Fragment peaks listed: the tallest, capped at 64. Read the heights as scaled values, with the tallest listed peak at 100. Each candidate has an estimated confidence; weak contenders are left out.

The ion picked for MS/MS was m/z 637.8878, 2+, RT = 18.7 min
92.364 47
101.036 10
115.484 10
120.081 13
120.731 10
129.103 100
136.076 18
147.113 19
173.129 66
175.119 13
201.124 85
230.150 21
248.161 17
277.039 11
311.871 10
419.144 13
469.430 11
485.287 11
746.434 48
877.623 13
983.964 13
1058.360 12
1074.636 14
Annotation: 129.103: y1-H2O, 147.113: y1, 173.129: a2, 201.124: b2, 230.150: y2-H2O, 248.161: y2, 746.434: y7
Top candidate: SLVTKGTLVQTK
Conf.: 90%
Explained intensity: 61% | Cleavages seen: 4 of 11 | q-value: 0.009

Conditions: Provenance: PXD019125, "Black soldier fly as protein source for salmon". Source species: Salmo salar. Sample details: material: skin mucus; time: 7 weeks of feeding. Protein digestion was performed with trypsin. Instrument: Q Exactive (fragmentation by HCD).